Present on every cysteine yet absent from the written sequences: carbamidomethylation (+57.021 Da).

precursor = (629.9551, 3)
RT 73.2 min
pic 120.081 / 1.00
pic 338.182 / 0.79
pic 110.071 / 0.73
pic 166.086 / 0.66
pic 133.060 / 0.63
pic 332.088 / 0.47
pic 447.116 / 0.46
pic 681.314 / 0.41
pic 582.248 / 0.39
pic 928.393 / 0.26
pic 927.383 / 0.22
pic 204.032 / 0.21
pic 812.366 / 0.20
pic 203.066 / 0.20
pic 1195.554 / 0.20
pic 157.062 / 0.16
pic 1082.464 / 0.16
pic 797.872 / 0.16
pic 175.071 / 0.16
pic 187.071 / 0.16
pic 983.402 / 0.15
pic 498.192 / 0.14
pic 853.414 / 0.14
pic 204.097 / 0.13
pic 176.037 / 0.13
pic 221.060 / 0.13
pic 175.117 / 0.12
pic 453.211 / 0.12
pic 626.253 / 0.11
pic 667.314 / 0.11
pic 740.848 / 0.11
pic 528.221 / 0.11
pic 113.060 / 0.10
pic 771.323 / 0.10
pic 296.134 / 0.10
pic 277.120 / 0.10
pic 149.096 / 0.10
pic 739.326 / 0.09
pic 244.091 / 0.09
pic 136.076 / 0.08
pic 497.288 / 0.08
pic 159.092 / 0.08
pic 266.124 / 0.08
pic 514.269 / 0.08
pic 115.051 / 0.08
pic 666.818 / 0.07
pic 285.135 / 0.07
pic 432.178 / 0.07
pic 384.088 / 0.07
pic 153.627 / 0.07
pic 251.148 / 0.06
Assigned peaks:
imm. H 110.071
imm. F 120.081
y1 166.086
a2 175.071
b2 203.066
y2-H2O 277.120
SAH internal 296.134
VLHF internal 497.288
b5 498.192
HFNE internal 528.221
b6 626.253
b12++ 666.818
b12++ M+1 667.314
b7 739.326
b9 983.402
b10 1082.464
b11 1195.554
Proposed sequence: SDSAHQIDEVLHFNEF
ID confidence: 99%
Modifications: none
Calculated monoisotopic mass: 1886.8435 Da
Precursor mass error: -0.0 ppm
Share of listed intensity explained: 39%
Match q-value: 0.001
Source protein: Serpin B12 (SERPINB12, Q96P63)
Protein positions: 48-63
Neutral mass: 1886.843 Da

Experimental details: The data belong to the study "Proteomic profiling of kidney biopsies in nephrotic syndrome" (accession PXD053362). The sample is from Homo sapiens. Sample details: material: laser-microdissected kidney biopsy tissue (FFPE); clinical group: idiopathic nephrotic syndrome. Proteolysis was carried out with trypsin. These are HCD spectra acquired on Orbitrap Exploris 480.